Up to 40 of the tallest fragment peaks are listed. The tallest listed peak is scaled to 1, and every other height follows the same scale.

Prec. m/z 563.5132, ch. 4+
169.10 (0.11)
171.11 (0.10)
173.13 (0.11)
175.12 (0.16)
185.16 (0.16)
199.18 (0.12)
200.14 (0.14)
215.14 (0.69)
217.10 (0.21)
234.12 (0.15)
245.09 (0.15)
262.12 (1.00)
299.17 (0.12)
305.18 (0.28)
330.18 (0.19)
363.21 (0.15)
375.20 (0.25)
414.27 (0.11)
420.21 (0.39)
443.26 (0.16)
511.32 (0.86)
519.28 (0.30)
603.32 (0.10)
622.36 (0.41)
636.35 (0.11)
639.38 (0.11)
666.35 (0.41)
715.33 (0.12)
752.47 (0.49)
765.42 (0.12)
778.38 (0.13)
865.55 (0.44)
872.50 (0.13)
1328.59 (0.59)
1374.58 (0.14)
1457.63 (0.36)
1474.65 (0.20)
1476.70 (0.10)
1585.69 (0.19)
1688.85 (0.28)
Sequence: LGEHNINVLEGNEQFVDSAK, carrying a calcium ion in place of two protons (+37.947 Da) at an undetermined site
Reliability: low, 40%
Precursor neutral mass: 2250.024 Da
Peak assignments:
169.10 (0.11) "?"
171.11 (0.10) "b2"
173.13 (0.11) "?"
175.12 (0.16) "?"
185.16 (0.16) "?"
199.18 (0.12) "?"
200.14 (0.14) "y2-H2O"
215.14 (0.69) "?"
217.10 (0.21) "?"
234.12 (0.15) "?"
245.09 (0.15) "?"
262.12 (1.00) "?"
299.17 (0.12) "?"
305.18 (0.28) "y3"
330.18 (0.19) "?"
363.21 (0.15) "?"
375.20 (0.25) "internal QFV"
414.27 (0.11) "?"
420.21 (0.39) "y4"
443.26 (0.16) "?"
511.32 (0.86) "?"
519.28 (0.30) "y5"
603.32 (0.10) "?"
622.36 (0.41) "?"
636.35 (0.11) "?"
639.38 (0.11) "?"
666.35 (0.41) "y6"
715.33 (0.12) "?"
752.47 (0.49) "?"
765.42 (0.12) "?"
778.38 (0.13) "b7"
865.55 (0.44) "?"
872.50 (0.13) "?"
1328.59 (0.59) "b12"
1374.58 (0.14) "y12"
1457.63 (0.36) "b13"
1474.65 (0.20) "?"
1476.70 (0.10) "?"
1585.69 (0.19) "b14"
1688.85 (0.28) "?"

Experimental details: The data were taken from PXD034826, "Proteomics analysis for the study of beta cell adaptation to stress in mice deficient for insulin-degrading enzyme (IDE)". Organism(s): Mus musculus. Experimental condition: strain: NOD; material: pancreatic islets. Protein digestion was performed with trypsin. Acquisition instrument: timsTOF. Note that fragments of known charge are reported as if singly charged.